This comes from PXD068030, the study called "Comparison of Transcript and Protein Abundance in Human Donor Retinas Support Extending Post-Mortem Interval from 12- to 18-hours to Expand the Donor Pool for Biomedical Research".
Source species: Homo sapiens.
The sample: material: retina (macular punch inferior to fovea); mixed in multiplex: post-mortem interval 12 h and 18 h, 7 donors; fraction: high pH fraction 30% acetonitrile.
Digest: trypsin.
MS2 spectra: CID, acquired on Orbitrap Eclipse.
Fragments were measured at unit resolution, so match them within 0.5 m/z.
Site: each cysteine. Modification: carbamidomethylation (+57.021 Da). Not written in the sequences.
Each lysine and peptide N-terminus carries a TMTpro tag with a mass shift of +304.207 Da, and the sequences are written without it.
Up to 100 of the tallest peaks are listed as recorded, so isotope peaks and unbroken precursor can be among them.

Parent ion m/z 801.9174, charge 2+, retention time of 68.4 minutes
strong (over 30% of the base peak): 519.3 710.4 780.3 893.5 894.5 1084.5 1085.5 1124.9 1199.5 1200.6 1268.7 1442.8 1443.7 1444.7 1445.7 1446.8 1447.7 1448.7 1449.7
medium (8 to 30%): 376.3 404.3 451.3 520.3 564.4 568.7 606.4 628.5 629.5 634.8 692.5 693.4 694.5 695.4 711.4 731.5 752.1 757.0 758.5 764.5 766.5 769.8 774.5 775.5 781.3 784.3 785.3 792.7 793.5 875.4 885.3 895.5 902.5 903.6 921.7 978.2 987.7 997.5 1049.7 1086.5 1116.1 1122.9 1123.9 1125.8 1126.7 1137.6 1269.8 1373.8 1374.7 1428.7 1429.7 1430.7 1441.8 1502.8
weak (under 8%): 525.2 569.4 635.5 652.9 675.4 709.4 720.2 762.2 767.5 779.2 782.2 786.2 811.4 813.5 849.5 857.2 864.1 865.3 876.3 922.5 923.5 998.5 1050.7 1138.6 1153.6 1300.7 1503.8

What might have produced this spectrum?
VDSWTPFYQR
Estimated confidence: 99%
Other contenders: nothing close

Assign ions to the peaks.
710.4 (y5), 811.4 (y6), 997.5 (y7), 1084.5 (y8), 1199.5 (y9), 404.3 (b1), 519.3 (b2), 606.4 (b3), 893.5 (b5), 1137.6 (b7), 1300.7 (b8), 1428.7 (b9), 693.4 (y5-NH3), 875.4 (b5-H2O), 376.3 (a1), 764.5 (a4), 520.3 (b2 iso1), 711.4 (y5 iso1), 876.3 (b5-H2O iso1), 998.5 (y7 iso1), 1138.6 (b7 iso1)

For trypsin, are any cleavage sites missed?
Zero.

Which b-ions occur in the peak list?
b1, b2, b3, b5, b7, b8 and b9.

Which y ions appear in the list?
y5, y6, y7, y8 and y9.

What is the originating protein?
Contactin-associated protein 1 (CNTNAP1, P78357), residues 108 to 117.